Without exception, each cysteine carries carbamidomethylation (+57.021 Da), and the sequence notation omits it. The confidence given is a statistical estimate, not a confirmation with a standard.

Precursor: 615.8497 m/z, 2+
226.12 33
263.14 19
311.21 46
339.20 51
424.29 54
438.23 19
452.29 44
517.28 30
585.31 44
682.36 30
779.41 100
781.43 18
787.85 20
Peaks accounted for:
y2 +ML 263.14
y5 +PPQ 585.31
y6 +P 682.36
y7 +P 779.41
b3 +GPA 226.12
b4 +L 339.20
b5 +L 452.29
a4 311.21
a5 424.29
internal PPPPQ 517.28
Interpretation: GPALLPPPPQML
Chance of being right: 0.99
Other candidates: none
Modifications: none
Calculated mass: 1229.6842 Da
Cleavages seen: 6 of 11
Protein match: Proline-rich protein PRCC (PRCC, Q92733)
Protein positions: 47-58
Organism: Homo sapiens
Neutral mass: 1229.685 Da
Order taken from the database: G1-A3, P8-Q10, M11-L12

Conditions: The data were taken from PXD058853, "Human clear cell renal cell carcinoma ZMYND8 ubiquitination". Sampled organism(s): Homo sapiens. The sample: strain: HEK293T; material: cell lysate immunoprecipitate; genotype: overexpression of tagged ZMYND8, ubiquitin and SPOP. Protein digestion was performed with trypsin. Spectra were acquired on LTQ Orbitrap Elite. The software merged each recognised isotope cluster into one peak at charge 1.